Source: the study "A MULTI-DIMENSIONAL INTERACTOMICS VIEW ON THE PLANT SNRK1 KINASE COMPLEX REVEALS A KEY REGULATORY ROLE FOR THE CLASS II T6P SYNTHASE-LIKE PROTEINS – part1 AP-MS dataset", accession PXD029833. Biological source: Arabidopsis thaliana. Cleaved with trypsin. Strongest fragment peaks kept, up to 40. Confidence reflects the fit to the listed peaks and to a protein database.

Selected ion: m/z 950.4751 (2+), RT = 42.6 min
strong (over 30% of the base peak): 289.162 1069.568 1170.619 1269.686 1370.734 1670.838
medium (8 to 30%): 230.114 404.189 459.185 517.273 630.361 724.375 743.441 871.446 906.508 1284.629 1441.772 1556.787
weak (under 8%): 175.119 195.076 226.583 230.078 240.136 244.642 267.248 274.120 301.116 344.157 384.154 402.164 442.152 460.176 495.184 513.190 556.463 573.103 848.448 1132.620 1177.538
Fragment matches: {"175.119": "y1+ +R", "289.162": "y2+ +N", "404.189": "y3+ +D", "517.273": "y4+ +L", "630.361": "y5+ +L", "743.441": "y6+ +L", "906.508": "y7+ +Y", "1069.568": "y8+ +Y", "1170.619": "y9+ +T", "1269.686": "y10+ +V", "1370.734": "y11+ +T", "1441.772": "y12+ +A", "1556.787": "y13+ +D", "1670.838": "y14+ +N", "230.114": "b2+ +TQ", "344.157": "b3+ +N", "459.185": "b4+ +D", "513.190": "b5-NH3+", "230.078": "int(ND)", "301.116": "int(NDA)", "402.164": "int(NDAT)"}
Shortlist:
1) TQNDATVTYYLLLDNR (99%)
Modifications: none; Chemical formula: C83H130N22O29; Monoisotopic mass: 1898.9374 Da; Mass error: -0.9 ppm; Explained intensity: 84%; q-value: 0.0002; Order taken from the database: T1-Q2